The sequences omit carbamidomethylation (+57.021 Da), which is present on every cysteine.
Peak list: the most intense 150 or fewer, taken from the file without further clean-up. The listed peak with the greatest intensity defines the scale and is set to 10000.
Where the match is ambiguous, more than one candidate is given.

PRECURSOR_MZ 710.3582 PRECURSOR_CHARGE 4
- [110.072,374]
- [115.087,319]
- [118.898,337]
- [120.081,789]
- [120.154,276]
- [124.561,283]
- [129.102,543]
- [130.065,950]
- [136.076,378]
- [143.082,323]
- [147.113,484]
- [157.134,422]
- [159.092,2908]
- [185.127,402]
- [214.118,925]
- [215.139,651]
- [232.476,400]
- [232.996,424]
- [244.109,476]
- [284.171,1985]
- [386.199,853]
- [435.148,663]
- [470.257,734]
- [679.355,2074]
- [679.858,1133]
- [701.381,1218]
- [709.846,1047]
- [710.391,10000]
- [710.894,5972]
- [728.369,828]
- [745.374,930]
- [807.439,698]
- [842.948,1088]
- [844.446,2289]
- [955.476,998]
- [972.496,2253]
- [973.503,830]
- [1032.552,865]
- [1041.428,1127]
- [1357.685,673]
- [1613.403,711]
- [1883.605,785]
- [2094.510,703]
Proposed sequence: FGDDLYSGWLAAALGTNLQVQFWHK picked at isotope +1 (prob. 90%)
Elemental formula: C134H189N33O36
Protein: Deoxyribonuclease-2-alpha (DNASE2, O00115)
Location: 234-258
Measured neutral mass: 2837.404 Da (M+1 peak)
Order taken from the database: F1-D4, L5-W9, L10-L14, G15-L18, Q21-F22
Fragment ions: 110.072 imm. H, 115.087 internal-AA-CO, 120.081 imm. F, 129.102 y1-H2O, 136.076 imm. Y, 143.082 internal-AA, 147.113 y1, 157.134 internal-LA-CO, 159.092 imm. W, 185.127 internal-LA, 214.118 internal-AAA, 244.109 internal-GW, 284.171 y2, 386.199 internal-LGTN, 435.148 b4, 470.257 y3, 679.355 y11 2+, 679.858 y11 2+ isotope, 745.374 y5, 844.446 y6, 955.476 y7-NH3, 972.496 y7, 973.503 y7 isotope, 1041.428 b9, 1357.685 y11

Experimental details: Organism: Homo sapiens. Protease used: trypsin. The technique used to fragment the peptides was HCD.